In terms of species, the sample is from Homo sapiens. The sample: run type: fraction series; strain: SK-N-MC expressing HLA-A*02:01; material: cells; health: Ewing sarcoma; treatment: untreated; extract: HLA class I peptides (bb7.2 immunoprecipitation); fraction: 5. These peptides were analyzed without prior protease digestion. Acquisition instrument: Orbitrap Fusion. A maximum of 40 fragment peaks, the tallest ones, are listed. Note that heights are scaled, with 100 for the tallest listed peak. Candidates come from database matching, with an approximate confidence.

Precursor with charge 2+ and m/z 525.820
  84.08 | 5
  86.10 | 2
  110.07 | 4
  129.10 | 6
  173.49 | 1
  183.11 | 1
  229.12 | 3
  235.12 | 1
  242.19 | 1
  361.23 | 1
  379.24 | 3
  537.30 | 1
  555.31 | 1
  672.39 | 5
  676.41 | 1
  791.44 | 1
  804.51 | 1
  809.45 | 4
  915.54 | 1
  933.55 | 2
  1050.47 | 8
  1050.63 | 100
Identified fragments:
- 84.08: imm. K-NH3
- 86.10: imm. L/I
- 110.07: imm. H
- 229.12: y2-H2O
- 242.19: b2
- 361.23: b3-H2O
- 379.24: b3
- 672.39: y6
- 676.41: b6
- 791.44: y7-H2O
- 804.51: b7
- 809.45: y7
- 915.54: b8-H2O
- 933.55: b8
- 1050.63: precursor
Candidate sequences: {"KIHPSLKEV": 0.99}
PTMs: none | Chemical formula: C48H83N13O13 | Matched intensity: 87% | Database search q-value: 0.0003 | Protein: Son of sevenless homolog 2 (SOS2, Q07890) | Stretches of unproven order: K1-I2, P4-L6